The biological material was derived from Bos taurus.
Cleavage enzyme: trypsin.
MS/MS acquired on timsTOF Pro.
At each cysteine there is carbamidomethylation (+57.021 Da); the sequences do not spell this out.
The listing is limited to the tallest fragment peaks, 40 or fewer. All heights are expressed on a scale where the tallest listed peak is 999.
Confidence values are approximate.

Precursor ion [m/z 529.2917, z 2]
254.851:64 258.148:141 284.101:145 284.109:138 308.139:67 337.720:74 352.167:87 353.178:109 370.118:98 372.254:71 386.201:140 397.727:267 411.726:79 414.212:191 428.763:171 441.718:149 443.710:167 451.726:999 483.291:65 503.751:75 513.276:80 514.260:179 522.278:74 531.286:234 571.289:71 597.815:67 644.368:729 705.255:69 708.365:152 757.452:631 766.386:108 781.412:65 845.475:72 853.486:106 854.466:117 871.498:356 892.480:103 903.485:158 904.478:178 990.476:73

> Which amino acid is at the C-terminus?
K, that is, lysine.

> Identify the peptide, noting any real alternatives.
WNLLQQQK [99%]

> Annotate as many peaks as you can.
y5+ (644.368); y6+ (757.452); y7+ (871.498); y4+ (531.286); b3+ (414.212); y4-NH3+ (514.260); b2-NH3+ (284.101); y3-NH3+ (386.201); y7-NH3+ (854.466); b6-NH3+ (766.386); y4-H2O+ (513.276); LLQQ internal (483.291)

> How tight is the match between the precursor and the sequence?
Theoretical m/z = 529.2931, thus error = -2.6 ppm.

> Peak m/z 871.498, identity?
For m/z 871.498, the assignment is y7+: the last 7 residues (NLLQQQK), charge 1+.

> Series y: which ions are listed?
y4, y5, y6 and y7.